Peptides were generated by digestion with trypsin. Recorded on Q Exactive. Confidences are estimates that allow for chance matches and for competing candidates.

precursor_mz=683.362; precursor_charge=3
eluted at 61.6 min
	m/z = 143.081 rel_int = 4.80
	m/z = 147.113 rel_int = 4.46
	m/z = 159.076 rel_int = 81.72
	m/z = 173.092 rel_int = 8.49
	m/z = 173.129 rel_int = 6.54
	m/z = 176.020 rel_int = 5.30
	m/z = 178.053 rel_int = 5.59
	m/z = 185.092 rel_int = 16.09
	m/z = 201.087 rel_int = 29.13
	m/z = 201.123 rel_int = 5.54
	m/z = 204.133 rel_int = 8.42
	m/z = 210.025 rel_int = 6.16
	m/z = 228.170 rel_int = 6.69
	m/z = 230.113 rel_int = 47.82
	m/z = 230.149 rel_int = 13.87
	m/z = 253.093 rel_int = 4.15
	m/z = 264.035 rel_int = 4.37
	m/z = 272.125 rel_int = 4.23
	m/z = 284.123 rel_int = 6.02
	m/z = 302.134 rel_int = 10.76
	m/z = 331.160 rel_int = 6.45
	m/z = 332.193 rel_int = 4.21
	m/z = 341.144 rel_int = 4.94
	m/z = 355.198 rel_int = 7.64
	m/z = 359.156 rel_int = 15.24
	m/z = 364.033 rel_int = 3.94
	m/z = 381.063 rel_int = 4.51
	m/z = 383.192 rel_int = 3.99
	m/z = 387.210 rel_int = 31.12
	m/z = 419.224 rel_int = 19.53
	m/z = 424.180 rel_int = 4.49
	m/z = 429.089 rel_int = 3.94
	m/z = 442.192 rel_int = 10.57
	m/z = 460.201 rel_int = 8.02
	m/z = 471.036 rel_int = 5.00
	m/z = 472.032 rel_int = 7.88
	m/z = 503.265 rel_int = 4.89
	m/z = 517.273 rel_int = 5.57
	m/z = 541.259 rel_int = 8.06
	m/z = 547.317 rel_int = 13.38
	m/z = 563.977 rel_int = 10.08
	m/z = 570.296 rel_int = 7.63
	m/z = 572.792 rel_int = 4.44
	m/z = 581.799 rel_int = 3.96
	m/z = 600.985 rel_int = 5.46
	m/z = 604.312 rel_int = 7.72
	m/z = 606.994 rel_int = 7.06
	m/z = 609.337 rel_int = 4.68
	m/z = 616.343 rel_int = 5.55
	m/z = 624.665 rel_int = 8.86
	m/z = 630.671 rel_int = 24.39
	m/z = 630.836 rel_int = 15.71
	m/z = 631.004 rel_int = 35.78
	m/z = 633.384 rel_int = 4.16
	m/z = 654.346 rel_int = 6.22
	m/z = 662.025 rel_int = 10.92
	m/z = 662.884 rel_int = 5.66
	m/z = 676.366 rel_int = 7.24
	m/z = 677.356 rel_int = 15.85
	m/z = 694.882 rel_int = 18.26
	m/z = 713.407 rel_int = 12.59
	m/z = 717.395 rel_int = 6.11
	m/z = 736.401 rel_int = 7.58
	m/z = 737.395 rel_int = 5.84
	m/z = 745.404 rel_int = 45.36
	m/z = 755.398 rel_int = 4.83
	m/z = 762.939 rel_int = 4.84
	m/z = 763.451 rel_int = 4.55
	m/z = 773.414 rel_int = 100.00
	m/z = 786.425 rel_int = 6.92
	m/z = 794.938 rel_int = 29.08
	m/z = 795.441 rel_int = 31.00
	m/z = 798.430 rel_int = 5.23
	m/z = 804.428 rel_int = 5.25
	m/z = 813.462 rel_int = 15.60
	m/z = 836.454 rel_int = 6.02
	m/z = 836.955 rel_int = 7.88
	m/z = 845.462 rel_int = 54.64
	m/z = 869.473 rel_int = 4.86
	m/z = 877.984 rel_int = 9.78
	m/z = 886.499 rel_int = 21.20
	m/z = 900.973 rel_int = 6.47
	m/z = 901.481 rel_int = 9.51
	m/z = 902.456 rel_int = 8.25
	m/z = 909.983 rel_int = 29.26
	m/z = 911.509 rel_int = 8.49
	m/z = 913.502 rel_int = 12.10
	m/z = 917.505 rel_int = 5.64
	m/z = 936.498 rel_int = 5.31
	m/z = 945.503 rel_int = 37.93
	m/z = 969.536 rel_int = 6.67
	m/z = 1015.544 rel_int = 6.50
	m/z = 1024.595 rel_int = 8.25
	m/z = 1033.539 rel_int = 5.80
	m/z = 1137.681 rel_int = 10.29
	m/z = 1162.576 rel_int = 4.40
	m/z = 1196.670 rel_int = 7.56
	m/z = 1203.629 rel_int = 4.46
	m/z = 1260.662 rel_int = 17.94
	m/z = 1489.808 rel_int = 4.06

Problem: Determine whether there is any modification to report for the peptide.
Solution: Yes; oxidation on M12.

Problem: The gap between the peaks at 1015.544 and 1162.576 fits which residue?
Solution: Observed difference: 147.032. Matching residue: methionine (M) with oxidation. Residue mass: 147.035.

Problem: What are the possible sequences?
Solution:
#1 SAAETVTKGGIM[Oxidation]LPEKSQGK (99%)

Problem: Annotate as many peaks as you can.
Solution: 773.414 = y7, 159.076 = b2, 845.462 = y16^2, 230.113 = b3, 745.404 = y14^2, 945.503 = y18^2, 631.004 = y18^3 13C, 387.210 = y7^2, 795.441 = y15^2 13C, 909.983 = y17^2, 201.087 = int AE, 794.938 = y15^2, 630.671 = y18^3, 886.499 = y8, 419.224 = y4, 694.882 = y13^2, 1260.662 = y12, 677.356 = p-18^3, 630.836 = y12^2, 813.462 = y16-64^2, 359.156 = b4, 230.149 = int TK, 547.317 = y5, 713.407 = y14-64^2, 913.502 = y18-64^2, 662.025 = p-64^3, 302.134 = int AET, 442.192 = b5-18, 877.984 = y17-64^2, 901.481 = y17-17^2, 173.092 = int AE-28, 204.133 = y2, 902.456 = b10, 541.259 = b6-18, 460.201 = b5, 836.955 = y16-17^2, 355.198 = int PEK, 736.401 = y14-18^2, 1196.670 = y12-64, 676.366 = y6, 606.994 = y17^3, 786.425 = y15-17^2, 969.536 = y9-64, 173.129 = int TV-28, 1015.544 = b11, 900.973 = y17-18^2, 331.160 = a4, 654.346 = y19^3, 836.454 = y16-18^2, 284.123 = int AET-18, 1033.539 = y9, 662.884 = y13-64^2, 517.273 = y9^2, 201.123 = int TV, 936.498 = y18-18^2, 341.144 = b4-18, 869.473 = y8-17, 762.939 = y15-64^2, 755.398 = y7-18, 143.081 = int AA, 1203.629 = y11, 147.113 = y1, 572.792 = b12-18^2, 1162.576 = b12, 272.125 = int AAE, 332.193 = y3, 1489.808 = y14, 581.799 = b12^2